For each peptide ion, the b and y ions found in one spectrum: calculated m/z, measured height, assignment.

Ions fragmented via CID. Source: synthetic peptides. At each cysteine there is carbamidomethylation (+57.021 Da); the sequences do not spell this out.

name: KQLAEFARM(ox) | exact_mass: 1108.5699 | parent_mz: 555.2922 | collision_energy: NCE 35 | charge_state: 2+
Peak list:
	166.053,21 "y1"
	257.161,85 "b2"
	322.154,64 "y2"
	335.155,21 "y5++"
	370.245,106 "b3"
	393.191,128 "y3"
	441.282,106 "b4"
	472.769,170 "b8++"
	491.245,128 "y8++"
	540.260,383 "y4"
	570.325,106 "b5"
	669.302,340 "y5"
	717.393,42 "b6"
	740.340,701 "y6"
	788.430,42 "b7"
	853.424,999 "y7"
	944.531,64 "b8"
	981.482,808 "y8"

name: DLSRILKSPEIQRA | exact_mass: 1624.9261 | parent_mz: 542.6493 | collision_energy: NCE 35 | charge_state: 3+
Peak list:
	187.611,20 "y3++"
	229.118,50 "b2"
	244.153,10 "y4++"
	246.156,60 "y2"
	293.171,10 "b5++"
	316.150,10 "b3"
	349.713,20 "b6++"
	357.201,929 "y6++"
	374.215,180 "y3"
	400.717,430 "y7++"
	413.761,50 "b7++"
	457.277,480 "b8++"
	464.764,90 "y8++"
	472.251,100 "b4"
	487.299,679 "y4"
	505.803,110 "b9++"
	521.306,390 "y9++"
	570.325,60 "b10++"
	577.848,40 "y10++"
	585.336,80 "b5"
	616.341,330 "y5"
	626.867,50 "b11++"
	655.899,50 "y11++"
	690.896,60 "b12++"
	698.420,410 "b6"
	699.415,629 "y12++"
	713.394,999 "y6"
	755.957,50 "y13++"
	768.946,140 "b13++"
	800.426,340 "y7"
	826.515,989 "b7"
	913.547,190 "b8"
	928.521,30 "y8"

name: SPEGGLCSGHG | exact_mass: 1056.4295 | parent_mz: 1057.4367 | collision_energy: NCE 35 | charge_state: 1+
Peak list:
	357.152,20 "y4"
	517.182,160 "y5"
	541.262,20 "b6"
	630.266,30 "y6"
	687.288,90 "y7"
	701.292,50 "b7"
	744.309,999 "y8"
	788.324,20 "b8"
	845.346,50 "b9"
	873.352,430 "y9"
	970.405,100 "y10"
	982.405,659 "b10"

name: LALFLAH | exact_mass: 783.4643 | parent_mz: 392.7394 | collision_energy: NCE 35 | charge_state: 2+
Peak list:
	156.077,40 "y1"
	185.128,400 "b2"
	227.114,30 "y2"
	298.213,130 "b3"
	300.679,160 "y5++"
	336.197,30 "y6++"
	340.198,90 "y3"
	445.281,40 "b4"
	487.266,310 "y4"
	558.365,20 "b5"
	600.350,999 "y5"
	629.402,10 "b6"
	671.388,90 "y6"

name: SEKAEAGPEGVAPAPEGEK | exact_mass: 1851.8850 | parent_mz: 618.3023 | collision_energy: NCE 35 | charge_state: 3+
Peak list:
	345.177,30 "b3"
	364.185,120 "y7++"
	399.703,110 "y8++"
	416.214,30 "b4"
	450.209,20 "b9++"
	477.748,10 "y10++"
	478.720,30 "b10++"
	528.254,190 "b11++"
	542.269,20 "y11++"
	545.257,50 "b5"
	559.272,70 "y5"
	563.772,679 "b12++"
	590.796,30 "y12++"
	630.309,30 "y6"
	647.817,50 "b14++"
	654.825,20 "y14++"
	673.315,20 "b7"
	727.362,999 "y7"
	754.865,20 "y16++"
	760.865,30 "b16++"
	770.368,150 "b8"
	798.399,250 "y8"
	818.912,10 "y17++"
	853.897,40 "b18++"
	897.468,20 "y9"
	899.411,20 "b9"
	954.489,20 "y10"
	956.432,20 "b10"
	1055.500,50 "b11"
	1126.537,60 "b12"

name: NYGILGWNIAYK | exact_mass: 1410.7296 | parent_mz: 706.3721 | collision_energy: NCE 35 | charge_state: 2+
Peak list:
	278.114,160 "b2"
	310.176,60 "y2"
	335.135,340 "b3"
	381.213,80 "y3"
	448.219,280 "b4"
	494.297,40 "y4"
	561.303,210 "b5"
	567.819,10 "y10++"
	608.340,130 "y5"
	618.325,30 "b6"
	649.351,70 "y11++"
	794.420,190 "y6"
	804.404,40 "b7"
	851.441,839 "y7"
	918.447,20 "b8"
	964.525,999 "y8"
	1031.531,80 "b9"
	1077.609,70 "y9"
	1102.568,80 "b10"
	1134.631,320 "y10"
	1265.631,70 "b11"

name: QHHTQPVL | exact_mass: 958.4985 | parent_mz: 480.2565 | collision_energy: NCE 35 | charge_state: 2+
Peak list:
	231.170,10 "y2"
	266.125,10 "b2"
	328.223,410 "y3"
	365.175,70 "b6++"
	403.184,20 "b3"
	414.709,999 "b7++"
	456.282,20 "y4"
	504.231,20 "b4"
	557.329,10 "y5"
	632.290,270 "b5"
	694.388,30 "y6"
	828.411,10 "b7"

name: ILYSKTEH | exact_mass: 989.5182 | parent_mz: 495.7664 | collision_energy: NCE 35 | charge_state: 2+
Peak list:
	156.077,40 "y1"
	227.175,220 "b2"
	382.682,460 "y6++"
	386.167,50 "y3"
	390.239,30 "b3"
	418.232,20 "b7++"
	439.224,280 "y7++"
	477.271,40 "b4"
	514.262,50 "y4"
	601.294,200 "y5"
	605.366,20 "b5"
	764.357,999 "y6"
	835.456,70 "b7"
	877.441,50 "y7"

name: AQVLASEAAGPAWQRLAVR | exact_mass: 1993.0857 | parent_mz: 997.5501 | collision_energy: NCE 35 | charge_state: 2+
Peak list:
	299.171,100 "b3"
	412.255,150 "b4"
	458.309,300 "y4"
	483.293,100 "b5"
	548.822,100 "y9++"
	570.325,150 "b6"
	577.333,250 "y10++"
	612.852,150 "y11++"
	614.410,50 "y5"
	648.370,999 "y12++"
	699.367,100 "b7"
	712.891,150 "y13++"
	742.468,150 "y6"
	756.408,200 "y14++"
	768.900,50 "b15++"
	770.404,250 "b8"
	791.926,250 "y15++"
	825.442,250 "b16++"
	841.441,200 "b9"
	848.468,350 "y16++"
	860.960,100 "b17++"
	898.002,599 "y17++"
	898.463,200 "b10"
	910.494,300 "b18++"
	928.548,200 "y7"
	962.032,549 "y18++"
	1066.553,100 "b12"
	1096.637,300 "y9"
	1153.659,200 "y10"
	1224.696,250 "y11"
	1295.733,250 "y12"
	1424.776,350 "y13"
	1511.808,150 "y14"
	1536.792,150 "b15"
	1582.845,100 "y15"
	1649.876,100 "b16"
	1720.913,100 "b17"
	1819.981,849 "b18"

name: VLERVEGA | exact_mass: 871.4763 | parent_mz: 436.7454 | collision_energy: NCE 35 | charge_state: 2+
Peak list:
	147.076,120 "y2"
	213.160,330 "b2"
	276.119,30 "y3"
	342.202,40 "b3"
	363.711,60 "b6++"
	375.187,20 "y4"
	387.211,50 "y7++"
	392.222,120 "b7++"
	498.303,30 "b4"
	531.289,90 "y5"
	597.372,120 "b5"
	660.331,999 "y6"
	726.414,370 "b6"
	773.415,90 "y7"
	783.436,30 "b7"

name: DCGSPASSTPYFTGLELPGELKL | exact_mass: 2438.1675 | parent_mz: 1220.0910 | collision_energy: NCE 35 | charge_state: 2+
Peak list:
	373.281,20 "y3"
	420.118,10 "b4"
	502.324,10 "y4"
	559.345,30 "y5"
	588.208,30 "b6"
	656.398,789 "y6"
	658.877,20 "y12++"
	675.240,40 "b7"
	762.272,80 "b8"
	769.482,280 "y7"
	863.320,120 "b9"
	898.524,160 "y8"
	1010.536,609 "y19++"
	1011.608,100 "y9"
	1054.052,30 "y20++"
	1068.630,270 "y10"
	1082.562,70 "y21++"
	1123.436,50 "b11"
	1162.578,30 "y22++"
	1169.678,290 "y11"
	1270.505,70 "b12"
	1316.746,200 "y12"
	1371.552,60 "b13"
	1428.574,10 "b14"
	1479.809,40 "y13"
	1541.658,70 "b15"
	1576.862,999 "y14"
	1670.700,140 "b16"
	1677.910,200 "y15"
	1764.942,120 "y16"
	1783.784,420 "b17"
	1851.974,110 "y17"
	1923.011,10 "y18"

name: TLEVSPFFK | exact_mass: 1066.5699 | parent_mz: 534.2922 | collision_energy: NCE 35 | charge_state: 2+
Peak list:
	215.139,300 "b2"
	294.181,20 "y2"
	344.182,170 "b3"
	427.226,50 "y7++"
	441.250,20 "y3"
	443.250,120 "b4"
	483.768,30 "y8++"
	538.302,10 "y4"
	625.334,280 "y5"
	724.403,310 "y6"
	853.445,999 "y7"
	921.472,30 "b8"

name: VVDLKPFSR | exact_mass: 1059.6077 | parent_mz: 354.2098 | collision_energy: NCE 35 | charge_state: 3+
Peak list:
	199.144,100 "b2"
	314.171,20 "b3"
	317.687,20 "y5++"
	374.229,70 "y6++"
	431.743,999 "y7++"
	481.277,120 "y8++"
	506.272,30 "y4"